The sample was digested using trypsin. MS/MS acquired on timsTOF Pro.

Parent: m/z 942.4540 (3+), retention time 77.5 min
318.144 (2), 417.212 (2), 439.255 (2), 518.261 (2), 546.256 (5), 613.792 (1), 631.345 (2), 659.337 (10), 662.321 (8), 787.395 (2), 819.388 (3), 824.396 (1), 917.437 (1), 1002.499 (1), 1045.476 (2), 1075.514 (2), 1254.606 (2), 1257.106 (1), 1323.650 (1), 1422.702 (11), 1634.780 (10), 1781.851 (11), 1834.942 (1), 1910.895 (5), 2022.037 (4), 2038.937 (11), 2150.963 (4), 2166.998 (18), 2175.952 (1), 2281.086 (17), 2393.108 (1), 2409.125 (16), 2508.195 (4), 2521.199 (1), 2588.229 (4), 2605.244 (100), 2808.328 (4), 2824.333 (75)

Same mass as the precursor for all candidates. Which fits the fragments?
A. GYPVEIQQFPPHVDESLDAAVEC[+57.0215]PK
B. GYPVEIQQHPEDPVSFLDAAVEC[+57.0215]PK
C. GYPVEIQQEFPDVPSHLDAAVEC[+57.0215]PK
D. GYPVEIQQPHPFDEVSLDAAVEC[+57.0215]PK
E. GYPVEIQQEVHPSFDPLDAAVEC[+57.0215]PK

Option C: GYPVEIQQEFPDVPSHLDAAVEC[+57.0215]PK.

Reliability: 99%
Peak assignments: {"1002.499": "y9", "613.792": "y11++", "1323.650": "y12", "662.321": "y12++", "1422.702": "y13", "1634.780": "y15", "1781.851": "y16", "1910.895": "y17", "2038.937": "y18", "2166.998": "y19", "2409.125": "y21", "2508.195": "y22", "1254.606": "y22++", "2605.244": "y23", "318.144": "b3", "417.212": "b4", "546.256": "b5", "659.337": "b6", "787.395": "b7", "2588.229": "y23-NH3", "518.261": "a5", "631.345": "a6", "439.255": "int(PVEI)"}